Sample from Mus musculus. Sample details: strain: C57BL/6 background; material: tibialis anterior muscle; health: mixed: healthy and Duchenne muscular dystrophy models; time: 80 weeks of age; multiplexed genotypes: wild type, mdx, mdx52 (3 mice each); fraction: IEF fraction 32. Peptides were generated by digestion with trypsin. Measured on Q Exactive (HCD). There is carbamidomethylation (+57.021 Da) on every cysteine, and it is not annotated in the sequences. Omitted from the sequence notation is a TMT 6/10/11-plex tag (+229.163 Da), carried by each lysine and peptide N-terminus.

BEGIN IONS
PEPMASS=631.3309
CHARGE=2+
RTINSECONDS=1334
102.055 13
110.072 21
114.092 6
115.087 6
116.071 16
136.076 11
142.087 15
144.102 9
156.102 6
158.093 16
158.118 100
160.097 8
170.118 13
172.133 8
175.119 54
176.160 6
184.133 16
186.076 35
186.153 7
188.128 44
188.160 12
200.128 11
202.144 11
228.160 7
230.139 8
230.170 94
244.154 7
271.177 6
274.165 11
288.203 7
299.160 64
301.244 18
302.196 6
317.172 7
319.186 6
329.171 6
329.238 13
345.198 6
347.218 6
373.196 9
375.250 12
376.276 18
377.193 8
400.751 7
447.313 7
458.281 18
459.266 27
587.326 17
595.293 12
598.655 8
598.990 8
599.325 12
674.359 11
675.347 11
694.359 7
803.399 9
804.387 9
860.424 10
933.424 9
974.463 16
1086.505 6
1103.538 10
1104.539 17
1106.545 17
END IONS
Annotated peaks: 175.119 = y1; 288.203 = y2; 459.266 = y4; 230.139 = y4^2+; 675.347 = y6; 804.387 = y7; 933.424 = y8; 329.238 = b1; 458.281 = b2; 587.326 = b3; 674.359 = b4; 803.399 = b5; 860.424 = b6; 974.463 = b7; 158.093 = y1-NH3; 271.177 = y2-NH3; 329.171 = y6-H2O^2+; 301.244 = a1; 102.055 = E immonium; 230.170 = tag ion
Ranked matches:
1. VEESEGNLR - good, 90%
Molecular formula: C49[13C]4H89N14[15N]O20; Theoretical neutral mass: 1260.6513 Da; Mass error: -3.2 ppm; Share of listed intensity explained: 37%; From protein: Rootletin (Crocc, Q8CJ40); Measured neutral mass: 1260.647 Da